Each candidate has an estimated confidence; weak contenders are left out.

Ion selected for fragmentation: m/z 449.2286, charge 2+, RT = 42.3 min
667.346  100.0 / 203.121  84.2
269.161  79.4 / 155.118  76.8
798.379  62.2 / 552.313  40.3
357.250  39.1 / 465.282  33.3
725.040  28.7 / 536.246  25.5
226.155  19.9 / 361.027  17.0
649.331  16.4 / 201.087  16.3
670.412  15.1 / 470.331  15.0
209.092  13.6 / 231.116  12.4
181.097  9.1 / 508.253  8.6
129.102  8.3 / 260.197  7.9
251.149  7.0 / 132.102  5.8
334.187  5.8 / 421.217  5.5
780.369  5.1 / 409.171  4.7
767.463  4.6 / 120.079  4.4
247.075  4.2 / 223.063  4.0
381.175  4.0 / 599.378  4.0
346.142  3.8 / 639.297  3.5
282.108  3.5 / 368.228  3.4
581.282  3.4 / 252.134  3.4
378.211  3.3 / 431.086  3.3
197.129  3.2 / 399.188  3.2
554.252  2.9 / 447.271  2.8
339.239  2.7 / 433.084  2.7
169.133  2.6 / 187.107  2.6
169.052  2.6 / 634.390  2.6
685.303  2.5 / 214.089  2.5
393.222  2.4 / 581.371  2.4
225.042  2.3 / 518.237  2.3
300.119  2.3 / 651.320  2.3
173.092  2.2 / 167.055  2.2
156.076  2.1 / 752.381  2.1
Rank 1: VMDSPVHL (99%)
Share of listed intensity explained: 56%; Cleavages seen: 7 of 7; Source protein: Ankyrin repeat domain-containing protein 12 (ANKRD12, Q6UB98); Position in protein: 1398-1405; Stretches of unproven order: none
Peak identities: [(132.102, "y1"), (169.133, "PV-CO internal"), (197.129, "PV internal"), (203.121, "a2"), (231.116, "b2"), (247.075, "MD internal"), (251.149, "y2-H2O"), (269.161, "y2"), (282.108, "DSP-H2O internal"), (300.119, "DSP internal"), (334.187, "PVH internal"), (346.142, "b3"), (368.228, "y3"), (399.188, "DSPV internal"), (421.217, "SPVH internal"), (447.271, "y4-H2O"), (465.282, "y4"), (552.313, "y5"), (649.331, "y6-H2O"), (667.346, "y6"), (780.369, "y7-H2O"), (798.379, "y7")]

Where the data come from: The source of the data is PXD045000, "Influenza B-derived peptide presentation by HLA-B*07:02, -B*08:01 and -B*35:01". Organism: Homo sapiens. The sample: strain: C1R.B*07:02; material: B-lymphoblastoid cells; genotype: transfected with HLA-B*07:02; treatment: uninfected; extract: HLA class I peptides immunopurified with W6/32 antibody; fraction: pool 7. Sample preparation did not include digestion with a protease. Measurements were performed with Q Exactive as the instrument.